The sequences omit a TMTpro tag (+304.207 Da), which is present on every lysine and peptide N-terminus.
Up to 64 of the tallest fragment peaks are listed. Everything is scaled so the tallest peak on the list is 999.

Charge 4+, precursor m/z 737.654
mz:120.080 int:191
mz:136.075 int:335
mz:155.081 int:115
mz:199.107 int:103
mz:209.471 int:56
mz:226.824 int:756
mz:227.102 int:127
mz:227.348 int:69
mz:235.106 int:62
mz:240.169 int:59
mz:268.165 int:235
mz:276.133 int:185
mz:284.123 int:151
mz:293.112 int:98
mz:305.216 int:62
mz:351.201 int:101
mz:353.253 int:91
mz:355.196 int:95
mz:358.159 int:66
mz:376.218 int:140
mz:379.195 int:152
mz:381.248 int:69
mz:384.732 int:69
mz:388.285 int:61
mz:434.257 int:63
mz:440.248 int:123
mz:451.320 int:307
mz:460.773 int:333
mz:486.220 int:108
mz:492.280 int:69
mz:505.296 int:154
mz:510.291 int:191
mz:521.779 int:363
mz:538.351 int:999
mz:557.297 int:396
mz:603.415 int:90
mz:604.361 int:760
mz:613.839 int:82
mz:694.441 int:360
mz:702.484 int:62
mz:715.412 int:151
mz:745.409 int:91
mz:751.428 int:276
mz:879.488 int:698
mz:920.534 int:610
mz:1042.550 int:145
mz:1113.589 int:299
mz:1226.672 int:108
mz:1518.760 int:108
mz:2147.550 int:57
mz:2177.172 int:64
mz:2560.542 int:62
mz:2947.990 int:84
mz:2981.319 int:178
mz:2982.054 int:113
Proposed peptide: EAVFQYALYEPGLLEPEGVSK (prob. 0.99)
Formula: C125[13C]14H213N25[15N]4O40 | Monoisotopic mass: 2946.5876 Da | Matched intensity: 66% | Measured neutral mass: 2946.587 Da | Order not fixed by the main ion series: Y9-E10, P11-E15, P16-E17, G18-V19
What each peak is: 120.080 immonium F; 136.075 immonium Y; 155.081 int. PG; 199.107 int. EP-CO; 227.102 int. EP; 235.106 int. YA; 268.165 int. PGL; 276.133 int. FQ; 284.123 int. EPG; 293.112 int. YE; 305.216 cleaved tag; 381.248 int. PGLL; 434.257 b1+; 451.320 y1+; 460.773 y6++; 505.296 b2+; 510.291 int. PGLLE; 538.351 y2+; 604.361 b3+; 694.441 y4+; 715.412 y11++; 751.428 b4+; 879.488 b5+; 920.534 y6+; 1042.550 b6+; 1113.589 b7+; 1226.672 b8+

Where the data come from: Proteolysis was carried out with trypsin. Recorded on Orbitrap Fusion Lumos.